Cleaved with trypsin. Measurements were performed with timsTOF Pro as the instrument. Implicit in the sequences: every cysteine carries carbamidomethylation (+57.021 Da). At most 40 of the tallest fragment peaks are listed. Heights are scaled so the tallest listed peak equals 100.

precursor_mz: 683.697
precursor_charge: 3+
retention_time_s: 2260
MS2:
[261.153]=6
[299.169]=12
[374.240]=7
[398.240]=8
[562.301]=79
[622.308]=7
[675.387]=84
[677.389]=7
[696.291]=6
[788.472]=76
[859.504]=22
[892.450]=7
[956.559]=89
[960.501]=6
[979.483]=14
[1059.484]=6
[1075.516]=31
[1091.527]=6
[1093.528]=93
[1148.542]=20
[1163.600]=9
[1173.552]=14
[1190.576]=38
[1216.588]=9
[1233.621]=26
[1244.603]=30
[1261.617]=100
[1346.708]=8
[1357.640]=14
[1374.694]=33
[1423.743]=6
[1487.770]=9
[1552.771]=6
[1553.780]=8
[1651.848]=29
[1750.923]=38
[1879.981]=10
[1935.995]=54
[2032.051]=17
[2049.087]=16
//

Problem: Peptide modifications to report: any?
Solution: None.

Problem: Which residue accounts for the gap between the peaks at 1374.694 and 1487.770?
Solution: The separation is 113.076, consistent with leucine or isoleucine (L/I) at residue mass 113.084.

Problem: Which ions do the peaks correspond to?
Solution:
ion	m/z
y2	261.153
y3	374.240
y5	562.301
y6	675.387
y7	788.472
y8	859.504
y9	956.559
y13	1423.743
y14	1552.771
y15	1651.848
y16	1750.923
y18	1935.995
b3	299.169
b4	398.240
b8	892.450
b9	979.483
b10	1093.528
b11	1190.576
b12	1261.617
b13	1374.694
b14	1487.770
b10-H2O	1075.516
b11-NH3	1173.552
b12-NH3	1244.603
b12-H2O++	622.308
a12	1233.621
a13	1346.708
prec	2049.087
y14 iso1	1553.780

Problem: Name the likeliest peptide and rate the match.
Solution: LGQVVEHESNPAILGMINK [0.99]

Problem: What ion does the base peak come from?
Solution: That peak, m/z 1261.617, is b12: the first 12 residues (LGQVVEHESNPA), charge 1+.